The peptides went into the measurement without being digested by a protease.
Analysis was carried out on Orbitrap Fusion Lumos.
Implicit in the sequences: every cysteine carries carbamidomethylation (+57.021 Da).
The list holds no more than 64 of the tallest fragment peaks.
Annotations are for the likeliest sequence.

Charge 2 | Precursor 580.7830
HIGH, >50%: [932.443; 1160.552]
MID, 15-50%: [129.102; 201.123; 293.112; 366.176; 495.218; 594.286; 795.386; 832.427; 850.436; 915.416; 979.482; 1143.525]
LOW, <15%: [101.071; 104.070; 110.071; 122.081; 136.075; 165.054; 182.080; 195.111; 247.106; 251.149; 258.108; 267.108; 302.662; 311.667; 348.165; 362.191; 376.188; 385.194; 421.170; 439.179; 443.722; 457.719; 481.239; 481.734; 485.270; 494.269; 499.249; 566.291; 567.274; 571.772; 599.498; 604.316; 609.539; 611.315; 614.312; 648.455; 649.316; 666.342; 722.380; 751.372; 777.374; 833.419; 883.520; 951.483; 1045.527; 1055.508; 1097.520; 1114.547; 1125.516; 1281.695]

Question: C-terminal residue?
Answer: Residue: tyrosine (Y).

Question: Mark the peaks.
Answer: {"101.071": "Q immonium", "110.071": "H immonium", "136.075": "Y immonium", "182.080": "y1", "201.123": "a2", "251.149": "internal LH", "258.108": "internal QE", "267.108": "internal HE", "293.112": "y2-H2O", "348.165": "b3-H2O", "366.176": "b3", "421.170": "y3-H2O", "439.179": "y3", "457.719": "y7-H2O++", "481.239": "b8-H2O++", "481.734": "b8-NH3++", "485.270": "internal EVKQ", "494.269": "internal HEVK", "495.218": "b4", "566.291": "a5", "567.274": "y4", "571.772": "parent-H2O++", "594.286": "b5", "649.316": "y5-NH3", "666.342": "y5", "722.380": "b6", "777.374": "y6-H2O", "795.386": "y6", "832.427": "b7-H2O", "833.419": "b7-NH3", "850.436": "b7", "915.416": "y7-NH3", "932.443": "y7", "951.483": "a8", "979.482": "b8", "1045.527": "y8", "1160.552": "parent"}

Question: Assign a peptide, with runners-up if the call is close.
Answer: DLHEVKQEY
ID confidence: high, 99%

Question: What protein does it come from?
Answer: Mitochondrial Rho GTPase 1 (RHOT1, Q8IXI2, Homo sapiens), residues 530 to 538.

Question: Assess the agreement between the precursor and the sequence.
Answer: Theoretical m/z 580.7828; mass error +0.4 ppm.

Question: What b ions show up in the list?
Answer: b3, b4, b5, b6, b7 and b8.

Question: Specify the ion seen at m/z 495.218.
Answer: The peak at m/z 495.218 is b4: the first 4 residues (DLHE), charge 1+.